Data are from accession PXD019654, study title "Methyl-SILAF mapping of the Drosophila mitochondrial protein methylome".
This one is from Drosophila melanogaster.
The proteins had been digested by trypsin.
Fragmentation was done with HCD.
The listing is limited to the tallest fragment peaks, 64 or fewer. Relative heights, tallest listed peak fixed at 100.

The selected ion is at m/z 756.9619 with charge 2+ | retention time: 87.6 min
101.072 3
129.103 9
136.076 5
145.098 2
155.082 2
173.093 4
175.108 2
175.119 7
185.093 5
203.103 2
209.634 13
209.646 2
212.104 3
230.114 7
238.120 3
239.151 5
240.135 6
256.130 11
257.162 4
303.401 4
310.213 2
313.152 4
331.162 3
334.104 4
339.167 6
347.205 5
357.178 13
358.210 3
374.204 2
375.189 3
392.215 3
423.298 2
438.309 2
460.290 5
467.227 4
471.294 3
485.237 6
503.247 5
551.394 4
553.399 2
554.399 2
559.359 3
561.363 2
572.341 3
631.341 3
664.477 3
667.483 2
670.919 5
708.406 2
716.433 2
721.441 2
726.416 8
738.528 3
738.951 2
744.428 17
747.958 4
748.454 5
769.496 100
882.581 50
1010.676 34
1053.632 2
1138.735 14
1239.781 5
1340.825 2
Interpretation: ATTTQKLPLVIATR (high)
Modifications: none
Elemental formula: C67H121N19O20
Monoisotopic mass: 1511.9035 Da
Mass error: +3.8 ppm
Bond coverage: 11 of 13
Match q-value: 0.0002
Organism: Drosophila melanogaster
Measured neutral mass: 1511.909 Da
Order taken from the database: P8-L9, A12-T13
Peak identities: 175.119 y1 +R | 347.205 y3 +AT | 460.290 y4 +I | 559.359 y5 +V | 769.496 y7 +PL | 882.581 y8 +L | 1010.676 y9 +K | 1138.735 y10 +Q | 1239.781 y11 +T | 1340.825 y12 +T | 670.919 y12++ | 721.441 y13++ +T | 173.093 b2 +AT | 375.189 b4 +TT | 503.247 b5 +Q | 631.341 b6 +K | 744.428 b7 +L | 1053.632 b10 +PLV | 561.363 y10-NH3++ | 155.082 b2-H2O | 256.130 b3-H2O | 357.178 b4-H2O | 485.237 b5-H2O | 726.416 b7-H2O | 145.098 a2 | 716.433 a7 | 747.958 p-H2O++ | 748.454 p-NH3++ | 175.108 internal TT-CO | 185.093 internal TT-H2O | 203.103 internal TT | 212.104 internal TQ-H2O | 230.114 internal TQ | 257.162 internal QK | 310.213 internal PLV | 313.152 internal TTQ-H2O | 331.162 internal TTQ | 358.210 internal TQK | 423.298 internal LPLV | 471.294 internal TQKL | 101.072 imm Q